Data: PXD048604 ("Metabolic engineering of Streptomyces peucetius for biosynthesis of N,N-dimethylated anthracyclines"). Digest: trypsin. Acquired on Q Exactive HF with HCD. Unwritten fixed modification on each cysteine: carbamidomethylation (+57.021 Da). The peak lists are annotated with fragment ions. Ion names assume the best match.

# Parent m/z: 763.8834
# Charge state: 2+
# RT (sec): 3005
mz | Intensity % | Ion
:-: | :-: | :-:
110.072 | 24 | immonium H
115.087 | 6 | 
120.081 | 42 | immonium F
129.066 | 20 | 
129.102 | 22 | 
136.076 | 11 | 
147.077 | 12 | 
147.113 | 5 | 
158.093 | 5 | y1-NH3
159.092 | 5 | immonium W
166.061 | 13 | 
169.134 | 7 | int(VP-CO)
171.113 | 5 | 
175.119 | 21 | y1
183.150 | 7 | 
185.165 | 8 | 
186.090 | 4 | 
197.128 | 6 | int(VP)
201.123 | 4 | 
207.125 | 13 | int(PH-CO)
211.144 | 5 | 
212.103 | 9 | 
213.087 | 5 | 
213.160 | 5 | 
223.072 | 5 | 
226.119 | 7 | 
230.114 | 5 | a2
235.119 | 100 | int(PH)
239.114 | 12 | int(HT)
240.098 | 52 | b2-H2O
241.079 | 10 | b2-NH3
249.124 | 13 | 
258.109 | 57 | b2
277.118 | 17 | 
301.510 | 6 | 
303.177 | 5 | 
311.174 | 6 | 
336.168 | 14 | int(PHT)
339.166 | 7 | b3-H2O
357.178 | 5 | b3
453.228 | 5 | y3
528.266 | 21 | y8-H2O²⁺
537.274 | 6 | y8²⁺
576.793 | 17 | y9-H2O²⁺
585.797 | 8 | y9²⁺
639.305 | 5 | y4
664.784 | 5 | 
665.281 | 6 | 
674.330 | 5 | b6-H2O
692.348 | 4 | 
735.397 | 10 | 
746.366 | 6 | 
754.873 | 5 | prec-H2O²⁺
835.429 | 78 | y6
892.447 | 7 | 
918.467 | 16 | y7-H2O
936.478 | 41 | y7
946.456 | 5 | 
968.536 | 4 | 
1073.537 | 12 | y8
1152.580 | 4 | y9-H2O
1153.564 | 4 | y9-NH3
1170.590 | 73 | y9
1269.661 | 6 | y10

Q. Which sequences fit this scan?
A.
1. EQVPHTPVWFMR - almost certain